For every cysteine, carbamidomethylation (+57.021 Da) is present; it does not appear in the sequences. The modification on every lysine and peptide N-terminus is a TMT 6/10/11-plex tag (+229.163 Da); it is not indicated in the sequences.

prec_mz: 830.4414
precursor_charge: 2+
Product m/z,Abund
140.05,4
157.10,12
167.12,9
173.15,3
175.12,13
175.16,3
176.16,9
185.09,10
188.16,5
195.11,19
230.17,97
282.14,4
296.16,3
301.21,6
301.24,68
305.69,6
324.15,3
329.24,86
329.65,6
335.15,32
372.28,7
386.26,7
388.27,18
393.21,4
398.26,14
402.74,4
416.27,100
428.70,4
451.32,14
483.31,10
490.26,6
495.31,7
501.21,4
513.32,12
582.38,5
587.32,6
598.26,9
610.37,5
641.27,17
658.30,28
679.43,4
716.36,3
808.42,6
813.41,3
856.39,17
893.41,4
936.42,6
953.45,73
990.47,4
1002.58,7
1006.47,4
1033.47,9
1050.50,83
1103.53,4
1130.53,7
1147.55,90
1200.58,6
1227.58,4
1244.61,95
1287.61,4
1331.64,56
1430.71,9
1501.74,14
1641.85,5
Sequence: VSPPPPPTPPECR - secure, 99%
Elemental formula: C71[13C]4H119N18[15N]O21S
Calculated mass: 1658.8653 Da
Mass error: +1.8 ppm
Explained intensity: 86%
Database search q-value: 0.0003
Stretches of unproven order: P7-T8, P9-E11
What each peak is:
157.10 int(SP-CO)
167.12 int(PP-CO)
175.12 y1
185.09 int(SP)
195.11 int(PP)
230.17 intact tag
282.14 int(SPP)
296.16 int(PPT)
301.24 a1
324.15 int(PPE)
329.24 b1
335.15 y2
388.27 a2
393.21 int(PPPT)
398.26 b2-H2O
416.27 b2
428.70 y7²⁺
490.26 int(PPPPT)
495.31 b3-H2O
513.32 b3
582.38 a4
587.32 int(PPPPPT)
610.37 b4
641.27 y5-NH3
658.30 y5
856.39 y7
936.42 y8-NH3
953.45 y8
1002.58 b8
1033.47 y9-NH3
1050.50 y9
1130.53 y10-NH3
1147.55 y10
1227.58 y11-NH3
1244.61 y11
1331.64 y12

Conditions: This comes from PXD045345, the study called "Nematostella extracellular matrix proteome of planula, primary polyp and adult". The sample comes from Nematostella vectensis. Sample details: material: decellularized mesoglea (extracellular matrix). The peptides result from digestion with trypsin. Instrument of acquisition: Q Exactive.